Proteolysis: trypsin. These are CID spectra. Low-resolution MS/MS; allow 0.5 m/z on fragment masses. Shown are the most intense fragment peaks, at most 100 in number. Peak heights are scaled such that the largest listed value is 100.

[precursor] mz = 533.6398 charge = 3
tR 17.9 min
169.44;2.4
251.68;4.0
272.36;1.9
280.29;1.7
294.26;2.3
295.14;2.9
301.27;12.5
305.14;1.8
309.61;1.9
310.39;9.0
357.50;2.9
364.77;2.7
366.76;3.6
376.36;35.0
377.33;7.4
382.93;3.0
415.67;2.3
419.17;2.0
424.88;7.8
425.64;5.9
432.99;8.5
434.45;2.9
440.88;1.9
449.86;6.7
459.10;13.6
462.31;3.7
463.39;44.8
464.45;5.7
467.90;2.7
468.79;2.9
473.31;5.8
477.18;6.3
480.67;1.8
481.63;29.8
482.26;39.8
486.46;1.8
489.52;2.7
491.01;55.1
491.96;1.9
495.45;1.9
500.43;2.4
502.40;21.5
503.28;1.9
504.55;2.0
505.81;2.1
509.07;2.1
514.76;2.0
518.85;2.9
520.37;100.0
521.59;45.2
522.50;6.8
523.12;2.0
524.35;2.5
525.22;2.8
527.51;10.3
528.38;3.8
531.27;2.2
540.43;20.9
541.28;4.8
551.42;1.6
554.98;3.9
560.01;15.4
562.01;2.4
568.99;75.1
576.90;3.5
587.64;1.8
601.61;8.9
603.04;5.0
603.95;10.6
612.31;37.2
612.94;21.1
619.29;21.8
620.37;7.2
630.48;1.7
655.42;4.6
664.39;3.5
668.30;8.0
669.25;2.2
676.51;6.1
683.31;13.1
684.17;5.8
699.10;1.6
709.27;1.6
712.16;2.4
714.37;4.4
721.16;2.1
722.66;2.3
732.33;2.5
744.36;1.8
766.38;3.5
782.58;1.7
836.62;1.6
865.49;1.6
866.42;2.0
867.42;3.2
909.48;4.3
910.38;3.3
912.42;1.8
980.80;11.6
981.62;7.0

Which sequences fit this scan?
1. DRPVSQPSLVGSK(+229.16), probability 0.99

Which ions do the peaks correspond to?
310.39 [y4++]; 376.36 [y1]; 377.33 [y1 M+1]; 459.10 [y7++]; 463.39 [y2]; 464.45 [y2 M+1]; 491.01 [b9++]; 502.40 [y3-H2O]; 503.28 [y3-H2O M+1]; 520.37 [y3]; 540.43 [b10++]; 560.01 [b11-H2O++]; 568.99 [b11++]; 612.31 [b12++]; 619.29 [y4]; 620.37 [y4 M+1]; 664.39 [y11++]; 683.31 [b6]; 684.17 [b6 M+1]; 867.42 [b8]; 980.80 [b9]; 981.62 [b9 M+1]

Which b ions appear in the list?
b6, b8, b9, b10, b11 and b12.

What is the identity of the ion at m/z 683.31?
m/z 683.31 is assigned as b6, that is, the first 6 residues (DRPVSQ), charge 1+.

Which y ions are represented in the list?
y1, y2, y3, y4, y7 and y11.

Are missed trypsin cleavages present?
Count: 0.